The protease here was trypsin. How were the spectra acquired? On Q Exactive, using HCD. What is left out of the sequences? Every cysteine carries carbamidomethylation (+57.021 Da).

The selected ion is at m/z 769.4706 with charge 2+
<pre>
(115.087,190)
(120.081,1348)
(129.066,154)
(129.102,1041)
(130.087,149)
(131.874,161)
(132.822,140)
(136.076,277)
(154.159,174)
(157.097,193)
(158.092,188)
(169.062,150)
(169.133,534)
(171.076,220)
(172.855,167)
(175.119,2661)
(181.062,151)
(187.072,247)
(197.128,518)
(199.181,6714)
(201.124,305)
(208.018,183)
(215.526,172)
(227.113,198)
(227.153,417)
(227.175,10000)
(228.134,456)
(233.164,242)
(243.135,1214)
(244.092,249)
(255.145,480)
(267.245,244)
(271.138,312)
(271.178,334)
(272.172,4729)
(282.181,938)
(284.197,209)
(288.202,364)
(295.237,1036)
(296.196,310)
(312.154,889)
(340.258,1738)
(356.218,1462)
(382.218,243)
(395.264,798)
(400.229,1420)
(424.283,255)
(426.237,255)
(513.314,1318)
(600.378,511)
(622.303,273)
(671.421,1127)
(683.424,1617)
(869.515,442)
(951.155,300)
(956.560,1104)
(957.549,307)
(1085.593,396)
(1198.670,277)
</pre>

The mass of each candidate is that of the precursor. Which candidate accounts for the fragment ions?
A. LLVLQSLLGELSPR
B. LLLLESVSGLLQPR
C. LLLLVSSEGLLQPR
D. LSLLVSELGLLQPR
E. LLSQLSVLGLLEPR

Candidate B: LLLLESVSGLLQPR. Ion types: b and y; matched: 3 for A, 11 for B, 9 for C, 6 for D and 3 for E.

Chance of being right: 99%
Fragment assignments: 158.092 y1-NH3; 175.119 y1; 199.181 a2; 227.175 b2; 243.135 internal LE; 255.145 y2-NH3; 272.172 y2; 284.197 internal GLL; 340.258 b3; 356.218 internal LLE; 382.218 y3-H2O; 400.229 y3; 513.314 y4; 683.424 y6; 869.515 y8; 956.560 y9; 1085.593 y10; 1198.670 y11